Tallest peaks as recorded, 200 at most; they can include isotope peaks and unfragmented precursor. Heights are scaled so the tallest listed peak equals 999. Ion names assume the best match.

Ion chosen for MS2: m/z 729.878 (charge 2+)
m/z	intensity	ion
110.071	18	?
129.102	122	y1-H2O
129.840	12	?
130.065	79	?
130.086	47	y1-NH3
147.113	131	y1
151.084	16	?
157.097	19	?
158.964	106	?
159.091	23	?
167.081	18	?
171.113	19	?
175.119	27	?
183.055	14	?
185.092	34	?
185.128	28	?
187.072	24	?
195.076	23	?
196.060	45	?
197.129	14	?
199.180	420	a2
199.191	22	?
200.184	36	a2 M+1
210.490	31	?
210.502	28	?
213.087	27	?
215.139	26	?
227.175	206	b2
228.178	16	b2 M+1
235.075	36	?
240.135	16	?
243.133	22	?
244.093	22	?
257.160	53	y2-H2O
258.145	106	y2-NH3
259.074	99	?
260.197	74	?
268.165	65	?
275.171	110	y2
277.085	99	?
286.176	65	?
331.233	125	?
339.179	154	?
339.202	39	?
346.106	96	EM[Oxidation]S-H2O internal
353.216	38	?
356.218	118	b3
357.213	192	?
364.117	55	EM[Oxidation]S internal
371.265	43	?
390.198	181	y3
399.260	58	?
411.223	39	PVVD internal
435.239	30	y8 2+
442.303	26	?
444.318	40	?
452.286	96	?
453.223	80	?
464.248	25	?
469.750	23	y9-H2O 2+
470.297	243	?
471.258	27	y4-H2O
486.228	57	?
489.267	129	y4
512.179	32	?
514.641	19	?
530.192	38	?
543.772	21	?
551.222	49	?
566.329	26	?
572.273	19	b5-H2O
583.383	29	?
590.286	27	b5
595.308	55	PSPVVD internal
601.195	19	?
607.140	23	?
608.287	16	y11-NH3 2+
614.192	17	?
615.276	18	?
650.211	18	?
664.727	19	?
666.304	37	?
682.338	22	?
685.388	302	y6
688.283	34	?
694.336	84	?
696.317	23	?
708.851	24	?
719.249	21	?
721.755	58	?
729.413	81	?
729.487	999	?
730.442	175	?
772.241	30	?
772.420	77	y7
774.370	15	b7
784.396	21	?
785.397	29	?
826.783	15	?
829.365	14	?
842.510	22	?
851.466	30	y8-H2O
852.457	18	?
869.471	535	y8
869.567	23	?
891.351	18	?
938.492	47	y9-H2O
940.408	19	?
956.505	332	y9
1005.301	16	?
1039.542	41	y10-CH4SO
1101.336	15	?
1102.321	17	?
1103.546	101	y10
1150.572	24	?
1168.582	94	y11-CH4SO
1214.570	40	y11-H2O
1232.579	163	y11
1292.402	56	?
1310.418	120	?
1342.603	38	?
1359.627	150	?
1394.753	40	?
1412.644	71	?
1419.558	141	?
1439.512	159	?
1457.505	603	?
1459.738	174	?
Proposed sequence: LIEM[Oxidation]SPSPVVDQK (prob. 99%)
Chemical formula: C63H107N15O22S | Monoisotopic mass: 1457.7436 Da | Bonds covered: 10 of 12 | Source protein: Acetyl-CoA/propionyl-CoA carboxylase, biotin carboxylation subunit (accC, A0A060HJZ9) | Protein positions: 241-253 | Organism: Nitrososphaera viennensis | Order not shown by the fragments: P8-V9

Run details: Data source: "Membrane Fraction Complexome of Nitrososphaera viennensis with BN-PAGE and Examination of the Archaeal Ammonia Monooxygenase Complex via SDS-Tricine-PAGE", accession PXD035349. Origin (species): Nitrososphaera viennensis EN76. Sample details: strain: EN76; material: membrane fraction; medium: freshwater medium with ammonium chloride and pyruvate; setting: continuous bioreactor culture; extract: n-dodecyl-beta-D-maltoside solubilised membrane proteins, gel bands. The digest was prepared with trypsin. For these measurements the instrument was Q Exactive HF. Peaks come from MaxQuant's processed lists, in which most multiply charged fragments are given as 1+.